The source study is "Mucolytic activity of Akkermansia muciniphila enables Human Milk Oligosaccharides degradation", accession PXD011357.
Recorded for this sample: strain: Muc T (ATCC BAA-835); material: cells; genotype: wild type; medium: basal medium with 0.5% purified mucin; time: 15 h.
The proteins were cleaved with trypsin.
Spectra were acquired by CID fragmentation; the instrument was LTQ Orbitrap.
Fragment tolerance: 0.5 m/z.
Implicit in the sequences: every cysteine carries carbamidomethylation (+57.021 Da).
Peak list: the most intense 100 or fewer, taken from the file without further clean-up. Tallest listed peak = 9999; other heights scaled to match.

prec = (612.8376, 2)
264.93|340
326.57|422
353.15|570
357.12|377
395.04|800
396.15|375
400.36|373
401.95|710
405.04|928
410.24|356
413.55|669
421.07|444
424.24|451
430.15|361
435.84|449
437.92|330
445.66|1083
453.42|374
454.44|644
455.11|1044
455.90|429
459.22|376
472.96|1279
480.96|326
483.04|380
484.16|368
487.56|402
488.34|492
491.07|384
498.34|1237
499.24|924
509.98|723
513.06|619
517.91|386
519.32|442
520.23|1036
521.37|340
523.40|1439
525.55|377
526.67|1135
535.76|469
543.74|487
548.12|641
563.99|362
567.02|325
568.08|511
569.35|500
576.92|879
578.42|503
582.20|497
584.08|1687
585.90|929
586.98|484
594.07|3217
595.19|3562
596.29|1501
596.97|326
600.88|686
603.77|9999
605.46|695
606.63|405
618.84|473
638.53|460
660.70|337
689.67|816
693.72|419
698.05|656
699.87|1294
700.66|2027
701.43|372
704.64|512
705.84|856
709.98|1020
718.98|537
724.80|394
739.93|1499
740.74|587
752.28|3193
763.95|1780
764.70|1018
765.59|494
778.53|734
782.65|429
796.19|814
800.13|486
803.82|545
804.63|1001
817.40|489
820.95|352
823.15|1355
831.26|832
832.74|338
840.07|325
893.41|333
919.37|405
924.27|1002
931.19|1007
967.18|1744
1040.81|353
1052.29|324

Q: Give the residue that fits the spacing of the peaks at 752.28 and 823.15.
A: Gap of 70.87 observed, consistent with residue mass 71.04 for alanine (A).

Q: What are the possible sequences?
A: ATQTAMTIIFK, 95%

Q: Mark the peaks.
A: {"401.95": "b4", "455.11": "b5-H2O", "472.96": "b5", "520.23": "y4", "521.37": "y4 M+1", "526.67": "y9++", "585.90": "b6-H2O", "603.77": "precursor-H2O++", "752.28": "y6", "800.13": "b8-H2O", "823.15": "y7", "924.27": "y8", "931.19": "b9", "1052.29": "y9"}